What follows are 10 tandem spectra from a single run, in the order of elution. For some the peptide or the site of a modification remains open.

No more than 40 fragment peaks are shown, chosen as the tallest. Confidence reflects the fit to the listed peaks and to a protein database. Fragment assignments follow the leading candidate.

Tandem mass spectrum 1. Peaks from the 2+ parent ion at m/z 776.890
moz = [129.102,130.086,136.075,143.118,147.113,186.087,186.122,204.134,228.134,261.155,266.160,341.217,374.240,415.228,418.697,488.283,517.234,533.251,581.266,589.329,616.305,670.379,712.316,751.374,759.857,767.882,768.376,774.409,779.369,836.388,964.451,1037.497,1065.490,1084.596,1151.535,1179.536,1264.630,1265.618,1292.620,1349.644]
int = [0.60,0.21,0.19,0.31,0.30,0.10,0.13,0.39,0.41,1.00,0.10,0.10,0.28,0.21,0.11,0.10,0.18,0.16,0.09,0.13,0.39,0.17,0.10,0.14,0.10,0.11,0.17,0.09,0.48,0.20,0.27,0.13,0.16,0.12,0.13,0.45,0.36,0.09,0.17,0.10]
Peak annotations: y1 at 147.113, y2 at 204.134, y3 at 261.155, y4 at 374.240, y5 at 488.283, y6 at 589.329, y8 at 774.409, b4 at 517.234, b5 at 616.305, b6 at 779.369, b7 at 836.388, b7(2+) at 418.697, b8 at 964.451, b9 at 1065.490, b9(2+) at 533.251, b10 at 1179.536, b11 at 1292.620, b12 at 1349.644, y1-18 at 129.102, y1-17 at 130.086, y2-18 at 186.122, b10-18(2+) at 581.266, a6 at 751.374, a9 at 1037.497, a10 at 1151.535, a11 at 1264.630, prec-18(2+) at 767.882, prec-17(2+) at 768.376, internal GQ at 186.087, internal NI at 228.134, imm Y at 136.075
Likeliest peptide: [+57.0215]-RSSEVYGQTNIGGK
How sure: 0.50
Could also be: RSSE[+57.0215]VYGQTNIGGK, probability 0.10
Same sequence; the site is what is uncertain.

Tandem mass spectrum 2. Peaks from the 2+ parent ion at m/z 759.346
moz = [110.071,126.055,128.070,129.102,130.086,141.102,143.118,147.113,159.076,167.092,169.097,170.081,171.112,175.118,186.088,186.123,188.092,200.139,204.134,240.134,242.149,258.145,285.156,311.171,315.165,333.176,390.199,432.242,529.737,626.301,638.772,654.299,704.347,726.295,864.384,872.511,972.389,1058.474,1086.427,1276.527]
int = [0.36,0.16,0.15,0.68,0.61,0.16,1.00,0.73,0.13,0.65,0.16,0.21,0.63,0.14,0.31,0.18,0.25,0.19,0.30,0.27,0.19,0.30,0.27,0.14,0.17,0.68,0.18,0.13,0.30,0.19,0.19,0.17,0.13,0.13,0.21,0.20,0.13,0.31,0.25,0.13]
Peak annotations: y1 at 147.113, y3 at 333.176, y4 at 432.242, y7 at 704.347, y8 at 864.384, y9 at 1058.474, y9(2+) at 529.737, y11 at 1276.527, y11(2+) at 638.772, b2 at 171.112, b3 at 242.149, b6 at 654.299, b9 at 972.389, b10 at 1086.427, y1-18 at 129.102, y1-17 at 130.086, y2-18 at 258.145, y3-18 at 315.165, b4-18 at 311.171, a2 at 143.118, a6 at 626.301, internal AS at 159.076, internal AN at 186.088, internal ANV at 285.156, imm H at 110.071
Likeliest peptide: GIASMH[+57.0215]C[+57.0215]SANVGEK
How sure: 0.75

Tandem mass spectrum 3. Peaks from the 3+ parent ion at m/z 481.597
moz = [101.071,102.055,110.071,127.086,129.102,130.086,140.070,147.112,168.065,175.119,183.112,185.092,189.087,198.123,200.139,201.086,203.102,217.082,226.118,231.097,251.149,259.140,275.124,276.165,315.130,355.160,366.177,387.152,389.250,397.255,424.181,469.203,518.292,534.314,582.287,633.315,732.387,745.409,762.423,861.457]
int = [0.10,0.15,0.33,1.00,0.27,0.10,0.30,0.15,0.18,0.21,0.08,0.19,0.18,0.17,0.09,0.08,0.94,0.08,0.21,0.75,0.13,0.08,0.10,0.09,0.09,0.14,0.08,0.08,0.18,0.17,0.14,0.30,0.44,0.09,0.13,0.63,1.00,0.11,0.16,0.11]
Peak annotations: y1 at 147.112, y3 at 397.255, y4 at 534.314, y6 at 762.423, b2 at 226.118, b3 at 355.160, b4 at 469.203, b5 at 582.287, y1-18 at 129.102, y1-17 at 130.086, a1 at 127.086, a2 at 198.123, internal AEN at 315.130, internal EVH at 366.177, imm E at 102.055, imm H at 110.071
Likeliest peptide: [+57.0215]-PAENIVEVHHLK
How sure: 0.65

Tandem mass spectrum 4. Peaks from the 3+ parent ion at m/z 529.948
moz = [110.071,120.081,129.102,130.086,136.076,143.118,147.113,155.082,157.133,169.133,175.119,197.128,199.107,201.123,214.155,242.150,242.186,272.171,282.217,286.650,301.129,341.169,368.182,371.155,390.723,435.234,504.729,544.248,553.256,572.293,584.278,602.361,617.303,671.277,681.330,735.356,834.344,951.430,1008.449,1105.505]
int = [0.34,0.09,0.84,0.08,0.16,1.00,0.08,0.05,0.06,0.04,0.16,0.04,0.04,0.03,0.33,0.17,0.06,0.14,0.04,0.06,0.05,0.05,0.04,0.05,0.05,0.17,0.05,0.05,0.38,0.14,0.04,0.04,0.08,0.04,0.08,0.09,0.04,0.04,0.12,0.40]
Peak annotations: y1 at 175.119, y2 at 272.171, y3 at 435.234, y4 at 572.293, y4(2+) at 286.650, y5 at 735.356, y5(2+) at 368.182, y7 at 951.430, y8 at 1008.449, y8(2+) at 504.729, y9 at 1105.505, y9(2+) at 553.256, y10(2+) at 617.303, b2 at 242.150, y9-18(2+) at 544.248, a1 at 143.118, a2 at 214.155, internal PG at 155.082, internal LK at 242.186, internal YH at 301.129, internal PGSE at 371.155, internal PGSEYH at 671.277, imm H at 110.071, imm Y at 136.076
Likeliest peptide: [+57.0215]-LALKPGSEYHYPR
How sure: 0.70

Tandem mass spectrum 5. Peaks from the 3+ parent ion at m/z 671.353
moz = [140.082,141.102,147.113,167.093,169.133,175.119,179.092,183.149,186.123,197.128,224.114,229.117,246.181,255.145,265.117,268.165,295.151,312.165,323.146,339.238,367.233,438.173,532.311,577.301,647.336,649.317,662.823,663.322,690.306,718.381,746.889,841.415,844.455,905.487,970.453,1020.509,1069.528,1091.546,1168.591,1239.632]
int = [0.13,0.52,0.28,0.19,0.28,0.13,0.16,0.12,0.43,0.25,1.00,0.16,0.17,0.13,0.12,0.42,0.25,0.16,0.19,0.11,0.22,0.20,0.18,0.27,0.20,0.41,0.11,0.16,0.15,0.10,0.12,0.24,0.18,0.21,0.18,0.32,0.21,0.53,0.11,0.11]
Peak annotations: no assignments
Likeliest peptide: unknown

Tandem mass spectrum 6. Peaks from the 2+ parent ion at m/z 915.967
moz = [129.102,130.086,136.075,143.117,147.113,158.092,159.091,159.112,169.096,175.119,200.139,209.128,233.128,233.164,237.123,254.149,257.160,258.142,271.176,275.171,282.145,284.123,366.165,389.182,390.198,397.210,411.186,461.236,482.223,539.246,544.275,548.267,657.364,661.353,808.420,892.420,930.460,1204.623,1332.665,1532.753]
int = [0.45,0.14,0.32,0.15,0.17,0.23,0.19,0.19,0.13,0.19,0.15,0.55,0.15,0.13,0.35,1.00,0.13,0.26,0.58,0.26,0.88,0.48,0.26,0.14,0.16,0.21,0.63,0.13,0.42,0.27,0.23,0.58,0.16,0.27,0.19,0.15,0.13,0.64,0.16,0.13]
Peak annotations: no assignments
Likeliest peptide: unassigned

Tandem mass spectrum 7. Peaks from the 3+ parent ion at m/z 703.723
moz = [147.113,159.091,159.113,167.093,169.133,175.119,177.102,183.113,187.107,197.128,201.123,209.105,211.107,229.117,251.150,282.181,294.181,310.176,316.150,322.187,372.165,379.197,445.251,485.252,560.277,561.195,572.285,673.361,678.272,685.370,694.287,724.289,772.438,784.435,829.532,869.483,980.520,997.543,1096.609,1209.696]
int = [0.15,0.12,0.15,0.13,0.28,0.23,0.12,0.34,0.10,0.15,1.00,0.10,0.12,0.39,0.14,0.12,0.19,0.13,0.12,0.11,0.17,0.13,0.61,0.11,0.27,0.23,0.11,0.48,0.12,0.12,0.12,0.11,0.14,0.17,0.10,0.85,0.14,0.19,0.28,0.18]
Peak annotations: y1 at 175.119, y4 at 445.251, y5 at 560.277, y6 at 673.361, y7 at 772.438, y8 at 869.483, y9 at 997.543, y10 at 1096.609, y11 at 1209.696, b2 at 229.117, y9-17 at 980.520, b2-18 at 211.107, b3-18 at 310.176, a2 at 201.123, internal VS-28 at 159.113, internal PV-28 at 169.133, internal VS at 187.107, internal PV at 197.128, internal AH at 209.105, internal HL at 251.150, internal AHL at 322.187, internal YAH at 372.165, internal LYAH at 485.252
Likeliest peptide: EVVSLYAHLVQPVLDAQAR at M+1
How sure: 0.99
Monoisotopic mass: 2107.1426 Da
Protein's organism: Escherichia coli

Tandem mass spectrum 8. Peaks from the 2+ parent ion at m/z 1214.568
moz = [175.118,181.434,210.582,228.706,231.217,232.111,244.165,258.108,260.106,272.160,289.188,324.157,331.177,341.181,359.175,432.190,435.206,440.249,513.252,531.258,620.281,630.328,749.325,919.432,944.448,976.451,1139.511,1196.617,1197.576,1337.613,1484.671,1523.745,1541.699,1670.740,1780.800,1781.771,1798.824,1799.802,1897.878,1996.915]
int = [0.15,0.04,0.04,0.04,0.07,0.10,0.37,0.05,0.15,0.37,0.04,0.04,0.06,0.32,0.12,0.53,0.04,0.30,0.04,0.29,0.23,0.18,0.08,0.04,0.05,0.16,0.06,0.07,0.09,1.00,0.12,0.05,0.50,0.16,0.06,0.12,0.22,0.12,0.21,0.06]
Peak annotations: y1 at 175.118, y3 at 435.206, y6 at 620.281, y7 at 749.325, y9 at 919.432, y10 at 976.451, y11 at 1139.511, y13 at 1337.613, y14 at 1484.671, y15 at 1541.699, y16 at 1670.740, y17 at 1798.824, y18 at 1897.878, b2 at 272.160, b3 at 432.190, b4 at 531.258, b5 at 630.328, b8 at 944.448, y17-18 at 1780.800, y17-17 at 1781.771, b4-18 at 513.252, a2 at 244.165, internal C[+57.0215]V-28 at 232.111, internal QE at 258.108, internal C[+57.0215]V at 260.106, internal C[+57.0215]VV at 359.175
Likeliest peptide: [+57.0215]-TLC[+57.0215]VVQEGFPTYGGLEGGAMER
How sure: 0.70

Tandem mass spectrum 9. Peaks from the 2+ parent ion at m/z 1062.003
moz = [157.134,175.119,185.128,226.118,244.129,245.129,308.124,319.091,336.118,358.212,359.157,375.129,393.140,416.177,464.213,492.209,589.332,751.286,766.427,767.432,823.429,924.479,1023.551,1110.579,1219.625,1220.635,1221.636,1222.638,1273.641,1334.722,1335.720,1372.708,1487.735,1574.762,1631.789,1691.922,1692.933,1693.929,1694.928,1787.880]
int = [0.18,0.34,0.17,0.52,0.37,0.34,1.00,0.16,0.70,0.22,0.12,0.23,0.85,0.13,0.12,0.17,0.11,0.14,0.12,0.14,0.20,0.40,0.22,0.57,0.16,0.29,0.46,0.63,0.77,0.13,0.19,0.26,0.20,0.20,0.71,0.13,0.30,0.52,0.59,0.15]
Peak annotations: y1 at 175.119, y5 at 589.332, y7 at 823.429, y8 at 924.479, y9 at 1023.551, y10 at 1110.579, y11 at 1273.641, y12 at 1372.708, y13 at 1487.735, y14 at 1574.762, y15 at 1631.789, y17 at 1787.880, b2 at 336.118, b3 at 393.140, b4 at 492.209, b7 at 751.286, b3-18 at 375.129, a2 at 308.124, a4 at 464.213, internal LA-28 at 157.134, internal LA at 185.128, internal VGS-18 at 226.118, internal VGS at 244.129, internal VGSD at 359.157
Likeliest peptide: [+57.0215]-DYGVGSDVYSVTSFTELAR
How sure: 0.55
Could also be: D[+57.0215]YGVGSDVYSVTSFTELAR, probability 0.15
Same sequence; the site is what is uncertain.

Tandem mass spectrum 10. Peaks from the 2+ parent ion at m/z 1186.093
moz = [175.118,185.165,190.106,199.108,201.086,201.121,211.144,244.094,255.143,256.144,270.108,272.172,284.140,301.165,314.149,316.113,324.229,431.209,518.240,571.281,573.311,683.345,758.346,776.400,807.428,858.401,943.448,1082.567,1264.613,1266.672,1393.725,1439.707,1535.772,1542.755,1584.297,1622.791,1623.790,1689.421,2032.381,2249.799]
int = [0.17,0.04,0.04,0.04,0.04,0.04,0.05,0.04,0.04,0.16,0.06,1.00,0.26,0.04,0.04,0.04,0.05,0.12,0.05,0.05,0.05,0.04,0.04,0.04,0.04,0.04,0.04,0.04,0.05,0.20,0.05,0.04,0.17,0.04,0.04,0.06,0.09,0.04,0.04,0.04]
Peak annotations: y1 at 175.118, y2 at 272.172, y5 at 571.281, y7 at 943.448, y10 at 1266.672, y13 at 1535.772, y14 at 1622.791, y2-17 at 255.143, internal PI at 211.144, internal PW-28 at 256.144, internal PGD at 270.108, internal PW at 284.140, internal PIL at 324.229, internal FPW at 431.209, internal PWFS at 518.240, y14 isotope at 1623.790
Likeliest peptide: GIFPWFSPGDPILWWSPDPR at M+1
How sure: 0.90
Monoisotopic mass: 2369.1633 Da
Protein's organism: Escherichia coli

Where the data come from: The sample comes from Escherichia coli. The proteins were cleaved with trypsin. MS instrument: Q Exactive | fragmentation: HCD.